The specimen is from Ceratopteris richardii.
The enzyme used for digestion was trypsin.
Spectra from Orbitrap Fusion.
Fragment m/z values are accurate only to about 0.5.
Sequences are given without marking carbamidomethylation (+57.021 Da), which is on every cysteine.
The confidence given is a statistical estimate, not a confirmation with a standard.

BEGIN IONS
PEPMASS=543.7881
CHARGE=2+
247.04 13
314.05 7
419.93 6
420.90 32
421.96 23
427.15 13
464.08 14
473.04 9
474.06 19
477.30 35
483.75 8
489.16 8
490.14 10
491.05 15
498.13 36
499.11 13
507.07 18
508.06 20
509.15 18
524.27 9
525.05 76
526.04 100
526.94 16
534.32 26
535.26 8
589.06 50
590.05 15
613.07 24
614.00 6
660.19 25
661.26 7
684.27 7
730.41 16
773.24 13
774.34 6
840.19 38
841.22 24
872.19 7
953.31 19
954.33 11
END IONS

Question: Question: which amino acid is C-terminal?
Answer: Aspartate [D].

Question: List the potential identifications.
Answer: DVVIADAGVLD - high, 99%

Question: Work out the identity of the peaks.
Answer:
* 589.06 = y6
* 840.19 = b9
* 498.13 = b5
* 660.19 = y7
* 841.22 = b9 iso1
* 613.07 = b6
* 474.06 = y5
* 953.31 = b10
* 590.05 = y6 iso1
* 427.15 = b4
* 499.11 = b5 iso1
* 773.24 = y8
* 247.04 = y2
* 954.33 = b10 iso1
* 314.05 = b3
* 684.27 = b7
* 872.19 = y9
* 661.26 = y7 iso1
* 774.34 = y8 iso1
* 614.00 = b6 iso1

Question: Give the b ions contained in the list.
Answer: b3, b4, b5, b6, b7, b9 and b10.

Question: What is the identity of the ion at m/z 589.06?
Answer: The ion y6 accounts for m/z 589.06: the last 6 residues (DAGVLD), charge 1+.

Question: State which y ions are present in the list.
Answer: y2, y5, y6, y7, y8 and y9.

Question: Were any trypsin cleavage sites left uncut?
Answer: None present.